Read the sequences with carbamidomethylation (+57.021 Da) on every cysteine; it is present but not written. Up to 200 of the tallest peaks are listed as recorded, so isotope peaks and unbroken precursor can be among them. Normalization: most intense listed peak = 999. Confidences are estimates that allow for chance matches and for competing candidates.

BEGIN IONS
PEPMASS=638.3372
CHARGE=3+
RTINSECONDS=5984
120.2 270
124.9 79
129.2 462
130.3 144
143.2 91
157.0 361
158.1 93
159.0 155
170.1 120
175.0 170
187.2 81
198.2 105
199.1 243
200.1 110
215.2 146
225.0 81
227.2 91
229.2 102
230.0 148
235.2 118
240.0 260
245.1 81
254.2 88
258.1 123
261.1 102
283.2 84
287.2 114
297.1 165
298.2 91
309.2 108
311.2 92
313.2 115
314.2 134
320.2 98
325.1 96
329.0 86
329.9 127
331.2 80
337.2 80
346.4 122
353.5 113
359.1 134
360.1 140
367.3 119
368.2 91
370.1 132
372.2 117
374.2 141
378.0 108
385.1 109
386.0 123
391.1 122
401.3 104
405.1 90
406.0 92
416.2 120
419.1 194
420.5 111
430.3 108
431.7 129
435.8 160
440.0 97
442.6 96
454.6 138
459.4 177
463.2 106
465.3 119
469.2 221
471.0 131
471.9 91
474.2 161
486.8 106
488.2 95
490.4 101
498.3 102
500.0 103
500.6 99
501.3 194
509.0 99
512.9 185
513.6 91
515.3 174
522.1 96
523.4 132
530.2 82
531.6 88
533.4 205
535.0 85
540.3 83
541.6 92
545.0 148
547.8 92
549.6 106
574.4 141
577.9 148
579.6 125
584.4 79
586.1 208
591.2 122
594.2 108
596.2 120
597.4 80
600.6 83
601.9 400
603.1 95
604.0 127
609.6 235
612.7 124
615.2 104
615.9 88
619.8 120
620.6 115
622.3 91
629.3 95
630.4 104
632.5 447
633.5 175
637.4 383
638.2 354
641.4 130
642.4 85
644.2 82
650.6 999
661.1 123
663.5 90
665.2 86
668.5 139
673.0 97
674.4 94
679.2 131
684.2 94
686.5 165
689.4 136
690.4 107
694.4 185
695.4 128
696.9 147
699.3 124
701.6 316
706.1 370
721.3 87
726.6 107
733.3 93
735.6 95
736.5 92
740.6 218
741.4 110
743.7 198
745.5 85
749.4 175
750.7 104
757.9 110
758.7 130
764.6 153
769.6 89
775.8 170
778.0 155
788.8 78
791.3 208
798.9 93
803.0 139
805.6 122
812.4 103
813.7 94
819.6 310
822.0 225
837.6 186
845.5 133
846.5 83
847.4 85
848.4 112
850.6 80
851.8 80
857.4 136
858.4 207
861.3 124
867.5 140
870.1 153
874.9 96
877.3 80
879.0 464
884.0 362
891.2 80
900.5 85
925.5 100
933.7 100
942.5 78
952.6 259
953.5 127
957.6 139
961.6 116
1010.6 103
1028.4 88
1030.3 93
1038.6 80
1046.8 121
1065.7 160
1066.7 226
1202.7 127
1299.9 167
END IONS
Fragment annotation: y1 = 175.0, y4 = 490.4, y7 = 837.6, y8 = 952.6, y9 = 1065.7, y9^2 = 533.4, y10 = 1202.7, y10^2 = 601.9, y11^2 = 650.6, y16^2 = 879.0, b1 = 157.0, b4 = 416.2, b9 = 961.6, a1 = 129.2, y15-H2O^2 or y7-H2O = 819.6, precursor-H2O^3 = 632.5, Imm-F = 120.2, y8+i = 953.5
Candidate: (carb)-LTGTPTPHIDTVFALMR, 0.90
Modifications: carbamylation on the N-terminus
Molecular formula: C85H137N23O25S
Source protein: 2-dehydropantoate 2-reductase (panE, A0A1S1P5D4)
Location: 301-317
Taxon: Methylorubrum extorquens
Measured neutral mass: 1911.990 Da

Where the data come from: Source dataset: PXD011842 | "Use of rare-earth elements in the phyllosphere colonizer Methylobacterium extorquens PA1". The sample is from Methylorubrum extorquens PA1. Conditions of this sample: strain: PA1; material: bacterial cells. The proteins had been digested by trypsin. The measurements used Orbitrap Fusion as the mass spectrometer and HCD for fragmentation. MS2 resolution: low (0.5 m/z tolerance).